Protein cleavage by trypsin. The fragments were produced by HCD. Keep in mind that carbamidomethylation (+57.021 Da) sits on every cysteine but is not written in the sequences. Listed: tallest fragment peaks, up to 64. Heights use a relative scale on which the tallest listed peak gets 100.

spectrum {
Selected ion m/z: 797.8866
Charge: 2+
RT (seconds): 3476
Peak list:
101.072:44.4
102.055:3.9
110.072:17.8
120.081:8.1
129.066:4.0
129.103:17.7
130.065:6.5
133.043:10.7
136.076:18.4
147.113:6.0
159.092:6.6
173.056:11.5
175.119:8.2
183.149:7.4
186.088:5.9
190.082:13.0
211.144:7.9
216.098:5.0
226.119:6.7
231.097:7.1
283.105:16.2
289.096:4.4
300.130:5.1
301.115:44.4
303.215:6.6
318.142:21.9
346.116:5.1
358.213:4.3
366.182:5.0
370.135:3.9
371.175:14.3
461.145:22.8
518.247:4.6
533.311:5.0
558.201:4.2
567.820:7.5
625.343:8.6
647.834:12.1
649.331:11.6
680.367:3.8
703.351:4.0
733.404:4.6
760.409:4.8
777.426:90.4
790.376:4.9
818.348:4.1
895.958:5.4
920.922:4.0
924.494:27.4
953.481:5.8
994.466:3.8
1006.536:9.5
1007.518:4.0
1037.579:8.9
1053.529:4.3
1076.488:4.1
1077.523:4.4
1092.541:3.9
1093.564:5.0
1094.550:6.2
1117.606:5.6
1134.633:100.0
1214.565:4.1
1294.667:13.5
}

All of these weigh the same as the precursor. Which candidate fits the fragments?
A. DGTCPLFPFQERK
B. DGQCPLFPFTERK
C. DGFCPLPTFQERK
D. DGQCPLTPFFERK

B, i.e. DGQCPLFPFTERK. Match counts for b and y ions: 3 for A, 16 for B, 3 for C and 12 for D.

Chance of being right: 0.99
Matched peaks: immonium Q 101.072, immonium E 102.055, immonium F 120.081, y1-18 129.103, immonium C(cam) 133.043, y1 147.113, b2 173.056, int. PL-28 183.149, int. GQ 186.088, int. PL 211.144, int. TE 231.097, b3-18 283.105, int. QC 289.096, b3 301.115, y2 303.215, int. GQC 346.116, int. PLF 358.213, int. CPL 371.175, b4 461.145, int. CPLF 518.247, y4 533.311, b5 558.201, y9^2 567.820, y10^2 647.834, y5 680.367, y11-17^2 703.351, y6 777.426, b7 818.348, y7 924.494, y8 1037.579, y9-17 1117.606, y9 1134.633, y10 1294.667